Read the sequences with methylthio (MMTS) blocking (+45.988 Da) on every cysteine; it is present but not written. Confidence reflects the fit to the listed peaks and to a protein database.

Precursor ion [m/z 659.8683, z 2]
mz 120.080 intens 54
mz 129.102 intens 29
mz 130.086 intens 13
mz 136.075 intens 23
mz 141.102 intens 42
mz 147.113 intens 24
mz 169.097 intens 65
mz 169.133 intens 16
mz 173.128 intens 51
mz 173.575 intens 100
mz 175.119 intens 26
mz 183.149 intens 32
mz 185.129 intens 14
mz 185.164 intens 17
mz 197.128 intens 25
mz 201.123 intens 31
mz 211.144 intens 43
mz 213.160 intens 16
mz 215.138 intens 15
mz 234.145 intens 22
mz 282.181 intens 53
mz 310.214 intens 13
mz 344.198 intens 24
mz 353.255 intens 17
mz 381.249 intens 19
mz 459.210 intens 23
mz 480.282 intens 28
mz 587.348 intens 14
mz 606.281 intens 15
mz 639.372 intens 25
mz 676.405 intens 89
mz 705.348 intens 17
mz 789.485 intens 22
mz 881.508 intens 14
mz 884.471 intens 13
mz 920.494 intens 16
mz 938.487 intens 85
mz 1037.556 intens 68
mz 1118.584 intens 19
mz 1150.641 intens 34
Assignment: APLVCLPVFVSK (0.99)
Chemical formula: C62H103N13O14S2 | Theoretical neutral mass: 1317.7189 Da | Precursor mass error: +2.4 ppm | Matched intensity: 69% | Bonds covered: 8 of 11 | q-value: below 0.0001 | Order not fixed by the main ion series: A1-P2, P7-V8, F9-V10
Assignments: 147.113 y1 | 234.145 y2 | 480.282 y4 | 676.405 y6 | 789.485 y7 | 938.487 y8 | 1037.556 y9 | 1150.641 y10 | 169.097 b2 | 282.181 b3 | 381.249 b4 | 129.102 y1-H2O | 130.086 y1-NH3 | 141.102 a2 | 353.255 a4 | 169.133 int PV-CO | 183.149 int PL-CO | 185.164 int LV-CO | 197.128 int PV | 211.144 int PL | 213.160 int LV | 310.214 int PLV | 344.198 int PVF | 459.210 int PLVC | 120.080 imm(F)

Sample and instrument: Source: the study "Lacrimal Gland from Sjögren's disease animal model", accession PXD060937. Species of origin: Mus musculus. Protein cleavage by trypsin. Instrument = Orbitrap Fusion ETD; fragmentation = HCD.